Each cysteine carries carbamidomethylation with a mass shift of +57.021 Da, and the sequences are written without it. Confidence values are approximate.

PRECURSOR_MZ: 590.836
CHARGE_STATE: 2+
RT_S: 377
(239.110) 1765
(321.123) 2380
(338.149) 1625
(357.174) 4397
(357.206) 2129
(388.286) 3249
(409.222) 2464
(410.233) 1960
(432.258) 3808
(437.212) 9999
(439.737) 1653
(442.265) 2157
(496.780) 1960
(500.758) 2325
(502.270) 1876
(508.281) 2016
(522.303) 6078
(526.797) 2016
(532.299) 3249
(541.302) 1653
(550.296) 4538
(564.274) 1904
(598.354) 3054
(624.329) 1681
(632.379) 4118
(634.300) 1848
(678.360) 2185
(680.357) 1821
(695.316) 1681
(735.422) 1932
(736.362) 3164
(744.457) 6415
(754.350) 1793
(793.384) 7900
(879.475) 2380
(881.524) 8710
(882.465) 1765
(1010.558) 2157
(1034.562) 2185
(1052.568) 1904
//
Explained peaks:
m/z 388.286: y3
m/z 744.457: y6
m/z 881.524: y7
m/z 1010.558: y8
m/z 541.302: y9(2+)
m/z 437.212: b4
m/z 550.296: b5
m/z 678.360: b6
m/z 793.384: b7
m/z 1034.562: b9
m/z 432.258: y7-H2O(2+)
m/z 496.780: y8-H2O(2+)
m/z 532.299: y9-H2O(2+)
m/z 522.303: a5
m/z 357.174: internal-LQD
Sequences that fit:
  VAEHLQDLKK | 99%
Modified residues: none
Formula: C52H89N15O16
Calculated monoisotopic mass: 1179.6612 Da
Explained intensity: 56%
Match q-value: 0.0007
Residues the ladder does not order: L8-K9

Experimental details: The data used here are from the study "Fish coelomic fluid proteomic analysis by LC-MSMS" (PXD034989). Protease used: trypsin. Measurements were performed with timsTOF Pro as the instrument.